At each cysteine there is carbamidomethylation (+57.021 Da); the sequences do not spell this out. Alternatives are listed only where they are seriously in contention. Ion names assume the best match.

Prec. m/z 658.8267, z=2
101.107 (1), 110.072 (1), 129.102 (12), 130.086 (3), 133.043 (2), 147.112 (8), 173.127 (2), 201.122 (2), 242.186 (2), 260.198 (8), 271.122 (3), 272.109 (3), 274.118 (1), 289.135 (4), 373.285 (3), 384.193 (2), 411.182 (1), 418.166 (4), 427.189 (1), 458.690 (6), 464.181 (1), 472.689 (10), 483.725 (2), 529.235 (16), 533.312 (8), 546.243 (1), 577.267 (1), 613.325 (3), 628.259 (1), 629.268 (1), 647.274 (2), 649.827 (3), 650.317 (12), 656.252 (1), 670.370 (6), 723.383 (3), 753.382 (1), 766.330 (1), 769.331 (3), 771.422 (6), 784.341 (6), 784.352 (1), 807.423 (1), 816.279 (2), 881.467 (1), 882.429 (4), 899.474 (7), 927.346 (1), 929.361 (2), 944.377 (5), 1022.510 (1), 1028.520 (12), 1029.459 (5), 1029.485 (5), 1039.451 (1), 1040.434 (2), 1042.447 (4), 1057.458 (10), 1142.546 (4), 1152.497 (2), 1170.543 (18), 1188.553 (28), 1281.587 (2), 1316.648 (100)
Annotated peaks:
1316.648  parent
1188.553  y9
1170.543  b9
529.235  b8++
1028.520  y8
650.317  parent-NH3++
129.102  y1-H2O
472.689  b7++
1057.458  b8
147.112  y1
260.198  y2
533.312  y4
899.474  y7
784.341  b6
670.370  y5
771.422  y6
1029.459  a8
944.377  b7
289.135  b2
1142.546  a9
130.086  y1-NH3
271.122  b2-H2O
649.827  parent-H2O++
373.285  y3
272.109  b2-NH3
647.274  b5
1040.434  b8-NH3
242.186  y2-H2O
133.043  Imm-C(cam)
1039.451  b8-H2O
629.268  b5-H2O
411.182  int(HCI)
927.346  b7-NH3
101.107  a1
881.467  y7-H2O
766.330  b6-H2O
110.072  Imm-H
577.267  b9-NH3++
546.243  b4
464.181  b7-NH3++
Likeliest peptide: KCEQTHCIIK (firm, 99%)
Molecular formula: C54H93N17O17S2
Share of listed intensity explained: 85%
Bond coverage: 9 of 9
Protein's organism: Homo sapiens
Residues the ladder does not order: none

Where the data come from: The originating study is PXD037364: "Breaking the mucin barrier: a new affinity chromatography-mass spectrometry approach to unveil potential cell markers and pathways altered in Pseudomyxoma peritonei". Species listed for the study: Homo sapiens and Trypanosoma cruzi cruzi. Protease: trypsin. Source instrument: TripleTOF 6600.